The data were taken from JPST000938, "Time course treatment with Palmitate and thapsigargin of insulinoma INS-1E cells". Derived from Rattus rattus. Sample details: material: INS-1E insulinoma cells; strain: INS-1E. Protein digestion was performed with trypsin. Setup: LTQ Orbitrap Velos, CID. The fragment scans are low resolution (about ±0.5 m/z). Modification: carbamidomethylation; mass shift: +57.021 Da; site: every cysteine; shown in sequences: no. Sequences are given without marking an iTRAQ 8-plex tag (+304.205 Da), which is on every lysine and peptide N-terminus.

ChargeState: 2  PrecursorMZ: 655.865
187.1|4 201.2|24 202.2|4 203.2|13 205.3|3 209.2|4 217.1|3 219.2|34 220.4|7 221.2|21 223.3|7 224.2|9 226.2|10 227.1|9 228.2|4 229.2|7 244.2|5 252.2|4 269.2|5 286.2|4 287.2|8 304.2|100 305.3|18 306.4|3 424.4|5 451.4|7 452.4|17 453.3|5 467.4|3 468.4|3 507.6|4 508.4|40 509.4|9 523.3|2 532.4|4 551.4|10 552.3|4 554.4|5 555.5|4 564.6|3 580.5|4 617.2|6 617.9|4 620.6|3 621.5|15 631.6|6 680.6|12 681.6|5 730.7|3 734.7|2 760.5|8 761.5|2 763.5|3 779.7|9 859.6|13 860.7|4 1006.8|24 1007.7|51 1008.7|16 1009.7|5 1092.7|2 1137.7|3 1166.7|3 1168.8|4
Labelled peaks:
304.2 → y2 +ER
532.4 → y4 +LD
631.6 → y5 +V
760.5 → y6 +E
859.6 → y7 +V
452.4 → b1 +F
551.4 → b2 +V
680.6 → b3 +E
779.7 → b4 +V
1007.7 → b6 +LD
286.2 → y2-H2O
287.2 → y2-NH3
424.4 → a1
453.3 → b1+i
552.3 → b2+i
681.6 → b3+i
761.5 → y6+i
860.7 → y7+i
1008.7 → b6+i
Suggested sequence: FVEVLDER
Reliability: 0.98
Next best: -
Modified residues: only the fixed ones; Explained intensity: 44%; Cleavages seen: 5 of 7; Order not fixed by the main ion series: L5-D6, E7-R8